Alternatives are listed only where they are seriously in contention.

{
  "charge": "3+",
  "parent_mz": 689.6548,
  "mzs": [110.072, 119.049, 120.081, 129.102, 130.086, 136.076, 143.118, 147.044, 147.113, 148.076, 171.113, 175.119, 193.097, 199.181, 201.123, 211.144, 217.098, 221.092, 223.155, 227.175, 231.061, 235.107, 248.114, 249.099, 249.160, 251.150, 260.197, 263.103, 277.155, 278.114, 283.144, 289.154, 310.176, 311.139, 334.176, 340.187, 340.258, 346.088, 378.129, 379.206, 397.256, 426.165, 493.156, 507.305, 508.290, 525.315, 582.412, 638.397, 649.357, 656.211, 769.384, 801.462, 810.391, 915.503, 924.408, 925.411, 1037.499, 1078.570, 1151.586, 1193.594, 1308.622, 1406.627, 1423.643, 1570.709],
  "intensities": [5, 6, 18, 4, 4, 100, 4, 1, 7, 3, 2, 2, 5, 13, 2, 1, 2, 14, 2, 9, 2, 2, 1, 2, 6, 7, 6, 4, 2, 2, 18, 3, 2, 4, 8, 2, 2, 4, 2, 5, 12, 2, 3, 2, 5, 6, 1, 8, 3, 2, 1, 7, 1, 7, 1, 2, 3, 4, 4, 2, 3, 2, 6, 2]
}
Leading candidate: YGIYFDDDYNYLQHLK (0.99)
Elemental formula: C98H131N21O29
Calculated monoisotopic mass: 2065.9422 Da
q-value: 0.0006
Neutral mass: 2065.943 Da
Peak annotations:
136.076 → immonium Y
283.144 → int(YF-CO)
120.081 → immonium F
221.092 → b2
397.256 → y3
334.176 → b3
638.397 → y5
251.150 → int(HL)
915.503 → y7
147.113 → y1
801.462 → y6
1423.643 → y11
249.160 → int(IY-CO)
260.197 → y2
525.315 → y4
110.072 → immonium H
508.290 → y4-NH3
193.097 → a2
379.206 → int(LQH)
129.102 → y1-H2O
130.086 → y1-NH3
346.088 → int(DDD)
311.139 → int(YF)
263.103 → int(FD)
1078.570 → y8
143.118 → int(GI-CO)
493.156 → int(FDDD)
1308.622 → y10
378.129 → int(FDD)
277.155 → int(IY)
231.061 → int(DD)
507.305 → y4-H2O
223.155 → int(HL-CO)
1193.594 → y9
278.114 → int(YN)
235.107 → int(FD-CO)
1570.709 → y12
426.165 → int(YFD)
171.113 → int(GI)
1406.627 → y11-NH3

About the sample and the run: Species listed for the study: Spodoptera frugiperda and Trichoplusia ni. Proteins were subjected to digestion with trypsin. Fragments with a clear isotope pattern were recalculated as singly charged ions.